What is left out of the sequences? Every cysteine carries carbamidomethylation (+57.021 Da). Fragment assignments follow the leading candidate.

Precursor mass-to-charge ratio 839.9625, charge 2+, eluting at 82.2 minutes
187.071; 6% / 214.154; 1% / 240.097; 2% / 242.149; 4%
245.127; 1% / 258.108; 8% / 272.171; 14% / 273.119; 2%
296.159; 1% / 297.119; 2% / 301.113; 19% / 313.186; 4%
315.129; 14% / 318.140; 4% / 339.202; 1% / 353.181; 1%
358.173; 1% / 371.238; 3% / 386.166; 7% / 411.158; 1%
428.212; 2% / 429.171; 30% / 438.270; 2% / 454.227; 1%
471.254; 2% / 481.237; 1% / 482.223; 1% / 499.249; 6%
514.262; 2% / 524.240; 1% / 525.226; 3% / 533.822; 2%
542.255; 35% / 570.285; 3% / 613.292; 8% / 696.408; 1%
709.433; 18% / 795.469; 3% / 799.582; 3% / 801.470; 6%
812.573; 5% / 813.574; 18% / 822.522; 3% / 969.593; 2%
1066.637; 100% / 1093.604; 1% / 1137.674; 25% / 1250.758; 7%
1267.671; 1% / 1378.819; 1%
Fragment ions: y2 (272.171), y3 (371.238), y6 (709.433), y7 (822.522), y8 (969.593), y9 (1066.637), y9^2 (533.822), y10 (1137.674), y11 (1250.758), y12 (1378.819), b3 (301.113), b4 (429.171), b5 (542.255), b6 (613.292), b4-18 (411.158), b5-18 (524.240), b5-17 (525.226), a3 (273.119), a5 (514.262), int(GE) (187.071), int(QL-28) (214.154), int(EQ-18) (240.097), int(QL) (242.149), int(PF) (245.127), int(EQ) (258.108), int(GEQ-18) (297.119), int(QLA) (313.186), int(GEQ) (315.129), int(LPQ) (339.202), int(GEQL) (428.212), int(PQLV) (438.270), int(PFLPQL) (696.408)
Leading candidate: [+43.0058]-AGEQLAPFLPQLVPR
Probability: 0.99
Next best: none in contention
Chemical formula: C77H123N21O21 | Source protein: Proteasome adapter and scaffold protein ECM29 (ECPAS, Q5VYK3) | Position in protein: 1112-1126

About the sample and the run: The sample is from Homo sapiens. Sample details: strain: BT-474; material: cultured breast cancer cells; extract: full proteome, hydrophilic strong anion exchange fractionation; fraction: 4. Proteolytic enzyme: trypsin. Fragmentation used: HCD.